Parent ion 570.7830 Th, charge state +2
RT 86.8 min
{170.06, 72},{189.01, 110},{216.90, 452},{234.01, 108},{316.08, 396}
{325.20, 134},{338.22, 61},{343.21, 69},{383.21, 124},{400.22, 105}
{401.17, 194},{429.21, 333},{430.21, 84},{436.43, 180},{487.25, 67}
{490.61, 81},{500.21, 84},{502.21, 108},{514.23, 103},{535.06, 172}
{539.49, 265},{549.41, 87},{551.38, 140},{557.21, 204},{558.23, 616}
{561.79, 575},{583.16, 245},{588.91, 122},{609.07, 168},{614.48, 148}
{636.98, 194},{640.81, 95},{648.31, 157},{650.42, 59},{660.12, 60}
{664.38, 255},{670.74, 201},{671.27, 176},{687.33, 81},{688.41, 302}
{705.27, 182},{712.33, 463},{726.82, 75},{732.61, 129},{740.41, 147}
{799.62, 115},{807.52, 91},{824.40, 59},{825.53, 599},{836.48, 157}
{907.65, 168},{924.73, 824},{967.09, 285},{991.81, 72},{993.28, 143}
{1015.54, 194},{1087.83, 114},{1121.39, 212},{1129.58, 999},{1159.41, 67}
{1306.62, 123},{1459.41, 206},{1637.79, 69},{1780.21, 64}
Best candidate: SEVIEFMASK
Confidence: near certain
Close rivals: none found
Mods: none | Chemical formula: C50H81N11O17S | Precursor error: -1.6 ppm | Backbone bonds with an ion: 7 of 9 | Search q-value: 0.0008 | Source protein: Electron transfer flavoprotein, subunit beta (BamO, A0A975GRI1) | Organism: Desulfonema magnum | Stretches of unproven order: S1-E2, S9-K10
Assignments: a2 189.01, b2 216.90, y2 234.01, b3 316.08, a4 401.17, b4 429.21, b4 iso1 430.21, y4 436.43, b5 558.23, precursor-H2O 2+ 561.79, y5 583.16, b6-H2O 687.33, b6 705.27, y6 712.33, y7 825.53, b7 836.48, y8 924.73

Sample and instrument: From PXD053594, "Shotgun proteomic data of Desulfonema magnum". Organism of origin: Desulfonema magnum str. Montpellier. Sample details: material: cells; medium: butyrate; extract: whole-cell lysate, in-solution tryptic digest (shotgun). Peptides were produced with trypsin as the protease. Data were collected on Bruker Daltonics amaZon series. Low-resolution MS/MS; allow 0.5 m/z on fragment masses.